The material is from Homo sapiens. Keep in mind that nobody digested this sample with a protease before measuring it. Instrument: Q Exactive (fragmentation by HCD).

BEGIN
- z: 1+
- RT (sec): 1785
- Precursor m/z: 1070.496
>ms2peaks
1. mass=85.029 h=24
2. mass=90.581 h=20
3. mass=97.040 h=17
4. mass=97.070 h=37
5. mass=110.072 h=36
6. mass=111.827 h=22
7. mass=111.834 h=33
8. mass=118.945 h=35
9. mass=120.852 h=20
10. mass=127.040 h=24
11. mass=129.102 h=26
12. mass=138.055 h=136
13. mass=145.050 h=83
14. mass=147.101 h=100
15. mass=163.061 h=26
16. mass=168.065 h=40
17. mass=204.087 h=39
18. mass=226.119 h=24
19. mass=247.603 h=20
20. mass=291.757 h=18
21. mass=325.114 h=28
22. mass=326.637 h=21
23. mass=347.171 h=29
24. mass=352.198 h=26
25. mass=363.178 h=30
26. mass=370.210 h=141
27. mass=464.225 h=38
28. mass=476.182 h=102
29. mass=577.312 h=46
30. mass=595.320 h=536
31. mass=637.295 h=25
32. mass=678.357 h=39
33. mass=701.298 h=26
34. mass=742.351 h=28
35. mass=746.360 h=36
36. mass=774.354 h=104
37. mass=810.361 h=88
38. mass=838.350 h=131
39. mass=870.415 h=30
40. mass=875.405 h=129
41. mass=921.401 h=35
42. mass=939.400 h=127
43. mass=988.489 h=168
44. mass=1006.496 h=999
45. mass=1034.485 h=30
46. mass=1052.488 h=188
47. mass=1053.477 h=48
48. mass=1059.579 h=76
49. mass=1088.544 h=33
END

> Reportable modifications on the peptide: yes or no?
Yes: oxidation on M4.

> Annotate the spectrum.
370.210: y3, 595.320: y5, 742.351: y6, 870.415: y7, 476.182: b4, 701.298: b6, 838.350: b7, 939.400: b8, 352.198: y3-H2O, 577.312: y5-H2O, 678.357: y6-CH4SO, 637.295: b6-CH4SO, 774.354: b7-CH4SO, 875.405: b8-CH4SO, 810.361: a7, 1006.496: precursor-CH4SO, 1052.488: precursor-H2O, 1053.477: precursor-NH3, 363.178: PQH internal, 464.225: PQHT internal, 110.072: imm. H

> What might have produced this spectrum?
- AEQM(+15.99)PQHTL: high

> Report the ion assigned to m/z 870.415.
Peak m/z 870.415 -> y7: the last 7 residues (QMPQHTL), charge 1+.

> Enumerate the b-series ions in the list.
b4, b6, b7 and b8.